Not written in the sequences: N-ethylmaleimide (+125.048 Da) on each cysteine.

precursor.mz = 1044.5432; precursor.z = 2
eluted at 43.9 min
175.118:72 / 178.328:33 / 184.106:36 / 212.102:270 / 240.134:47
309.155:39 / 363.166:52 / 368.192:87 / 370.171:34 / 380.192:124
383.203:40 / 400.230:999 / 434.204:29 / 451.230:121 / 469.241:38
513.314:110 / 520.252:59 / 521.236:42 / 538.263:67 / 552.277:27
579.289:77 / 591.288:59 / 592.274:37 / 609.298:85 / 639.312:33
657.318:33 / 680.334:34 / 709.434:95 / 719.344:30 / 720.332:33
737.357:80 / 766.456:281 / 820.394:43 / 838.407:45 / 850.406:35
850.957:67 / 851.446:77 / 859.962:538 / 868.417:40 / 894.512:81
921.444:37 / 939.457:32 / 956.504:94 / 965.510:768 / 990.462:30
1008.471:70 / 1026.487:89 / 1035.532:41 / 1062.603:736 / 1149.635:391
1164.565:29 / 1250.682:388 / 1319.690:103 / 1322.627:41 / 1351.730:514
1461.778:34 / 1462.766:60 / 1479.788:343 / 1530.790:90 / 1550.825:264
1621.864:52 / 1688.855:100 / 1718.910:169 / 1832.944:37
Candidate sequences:
1) SAPNPAAQTTSPAQGPVIPQR (very high, 99%)
PTMs: none; Monoisotopic mass: 2087.0760 Da; Precursor error: -2.0 ppm; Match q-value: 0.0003; Residues the ladder does not order: S1-A2, P12-A13, P16-V17, P19-Q20
Peak annotations: 175.12 [y1]; 184.11 [PN-CO internal]; 212.10 [PN internal]; 240.13 [PAA internal]; 309.16 [PNP internal]; 368.19 [PAAQ internal]; 370.17 [b4]; 380.19 [APNP internal]; 383.20 [y3-NH3]; 400.23 [y3]; 451.23 [PNPAA internal]; 469.24 [PAAQT internal]; 513.31 [y4]; 520.25 [b6-H2O]; 521.24 [b6-NH3]; 538.26 [b6]; 579.29 [PNPAAQ internal]; 591.29 [b7-H2O]; 592.27 [b7-NH3]; 609.30 [b7]; 709.43 [y6]; 719.34 [b8-H2O]; 720.33 [b8-NH3]; 737.36 [b8]; 766.46 [y7]; 820.39 [b9-H2O]; 838.41 [b9]; 850.96 [y17-H2O++]; 851.45 [y17-NH3++]; 859.96 [y17++]; 894.51 [y8]; 921.44 [b10-H2O]; 939.46 [b10]; 956.50 [y19-H2O++]; 965.51 [y19++]; 1008.47 [b11-H2O]; 1026.49 [b11]; 1035.53 [precursor-H2O++]; 1062.60 [y10]; 1149.64 [y11]; 1250.68 [y12]; 1322.63 [b14]; 1351.73 [y13]; 1461.78 [y14-H2O]; 1462.77 [y14-NH3]; 1479.79 [y14]; 1550.83 [y15]; 1621.86 [y16]; 1688.86 [b18]; 1718.91 [y17]; 1832.94 [y18]

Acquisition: Species in the dataset: Yarrowia lipolytica and Rhodotorula toruloides. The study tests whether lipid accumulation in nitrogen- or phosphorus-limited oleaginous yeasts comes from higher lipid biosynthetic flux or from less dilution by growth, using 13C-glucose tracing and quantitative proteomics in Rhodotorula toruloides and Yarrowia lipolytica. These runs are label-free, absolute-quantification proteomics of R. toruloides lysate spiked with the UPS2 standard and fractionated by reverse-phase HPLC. Recorded for this sample: strain: IFO0880; material: cells; method: label-free data-dependent acquisition, Orbitrap Fusion Lumos. Enzymatic digestion was performed using trypsin. Precursor fragmentation: HCD.